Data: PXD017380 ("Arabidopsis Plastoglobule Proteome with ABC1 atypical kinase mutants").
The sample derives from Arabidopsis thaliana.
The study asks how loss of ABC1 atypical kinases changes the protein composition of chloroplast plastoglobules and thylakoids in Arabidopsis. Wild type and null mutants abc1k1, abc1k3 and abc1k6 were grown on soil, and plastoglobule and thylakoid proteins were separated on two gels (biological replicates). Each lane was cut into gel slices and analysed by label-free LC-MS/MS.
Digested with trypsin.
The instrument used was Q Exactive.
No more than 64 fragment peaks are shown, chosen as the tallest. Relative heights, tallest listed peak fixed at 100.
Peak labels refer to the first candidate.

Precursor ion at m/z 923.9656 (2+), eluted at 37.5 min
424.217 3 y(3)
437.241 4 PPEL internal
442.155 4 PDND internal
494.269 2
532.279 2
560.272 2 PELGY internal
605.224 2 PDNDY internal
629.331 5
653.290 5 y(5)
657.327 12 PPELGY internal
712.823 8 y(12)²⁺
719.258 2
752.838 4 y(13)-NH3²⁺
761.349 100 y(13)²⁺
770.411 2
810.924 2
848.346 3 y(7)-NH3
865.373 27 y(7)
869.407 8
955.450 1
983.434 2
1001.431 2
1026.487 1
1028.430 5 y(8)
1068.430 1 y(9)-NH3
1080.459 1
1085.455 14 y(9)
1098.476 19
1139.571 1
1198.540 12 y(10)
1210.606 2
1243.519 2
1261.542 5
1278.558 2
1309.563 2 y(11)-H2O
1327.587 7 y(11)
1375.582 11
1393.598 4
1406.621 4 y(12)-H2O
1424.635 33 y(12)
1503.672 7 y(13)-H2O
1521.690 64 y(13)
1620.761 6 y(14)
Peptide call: IIVPPELGYPDNDYNK
Certainty: secure, 99%
Lower-ranked matches: none found
PTMs: none
Intensity explained: 81%